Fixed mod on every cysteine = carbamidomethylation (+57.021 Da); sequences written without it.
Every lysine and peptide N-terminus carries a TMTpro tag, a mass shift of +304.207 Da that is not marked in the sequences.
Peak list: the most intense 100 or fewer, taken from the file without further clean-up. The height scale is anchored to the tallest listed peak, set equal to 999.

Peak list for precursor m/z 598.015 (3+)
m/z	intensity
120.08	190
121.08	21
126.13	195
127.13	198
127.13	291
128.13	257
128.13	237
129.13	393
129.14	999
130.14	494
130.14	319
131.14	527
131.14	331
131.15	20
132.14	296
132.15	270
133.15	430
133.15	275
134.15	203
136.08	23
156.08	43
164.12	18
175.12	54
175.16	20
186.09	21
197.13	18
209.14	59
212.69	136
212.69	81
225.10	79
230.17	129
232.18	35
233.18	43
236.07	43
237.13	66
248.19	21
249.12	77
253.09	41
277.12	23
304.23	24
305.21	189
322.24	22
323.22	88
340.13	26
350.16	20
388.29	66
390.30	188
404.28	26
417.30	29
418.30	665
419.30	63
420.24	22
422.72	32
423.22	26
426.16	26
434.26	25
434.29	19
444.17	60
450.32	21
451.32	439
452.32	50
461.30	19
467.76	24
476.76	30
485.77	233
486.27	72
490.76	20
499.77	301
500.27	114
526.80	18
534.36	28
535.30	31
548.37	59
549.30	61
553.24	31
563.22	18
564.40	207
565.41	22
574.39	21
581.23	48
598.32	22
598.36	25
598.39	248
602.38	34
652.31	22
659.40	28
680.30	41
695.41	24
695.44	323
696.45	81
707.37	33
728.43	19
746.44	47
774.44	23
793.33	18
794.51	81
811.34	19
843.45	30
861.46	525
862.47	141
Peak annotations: 451.32 (y1 +K); 564.40 (y2 +L); 695.44 (y3 +M); 794.51 (y4 +V); 418.30 (b1 +L); 602.38 (b3 +PS); 659.40 (b4 +G); 746.44 (b5 +S); 861.46 (b6 +D); 499.77 (b7++ +H); 549.30 (b8++ +V); 434.29 (y1-NH3); 728.43 (b5-H2O); 843.45 (b6-H2O); 490.76 (b7-H2O++); 390.30 (a1); 574.39 (a3); 209.14 (int(HV-CO)); 225.10 (int(DH-CO)); 237.13 (int(HV)); 253.09 (int(DH)); 340.13 (int(SDH)); 444.17 (int(PSGSD)); 581.23 (int(PSGSDH)); 305.21 (intact tag); 126.13 (reporter ion); 127.13 (reporter ion); 127.13 (reporter ion); 128.13 (reporter ion); 128.13 (reporter ion); 129.13 (reporter ion); 129.14 (reporter ion); 130.14 (reporter ion); 130.14 (reporter ion); 131.14 (reporter ion); 131.14 (reporter ion); 131.15 (reporter ion); 132.14 (reporter ion); 132.15 (reporter ion); 133.15 (reporter ion); 133.15 (reporter ion); 134.15 (reporter ion); 419.30 (b1 isotope); 452.32 (y1 isotope); 500.27 (b7++ isotope); 565.41 (y2 isotope); 696.45 (y3 isotope); 862.47 (b6 isotope)
Proposed peptide: LPSGSDHVMLK
Confidence: high
Other candidates: none in contention
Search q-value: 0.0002 | Stretches of unproven order: P2-S3

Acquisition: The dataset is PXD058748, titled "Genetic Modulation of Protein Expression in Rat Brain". The origin of the sample is Rattus norvegicus. Sample details: material: whole brain. The digest was prepared with trypsin. These are HCD spectra acquired on Orbitrap Fusion.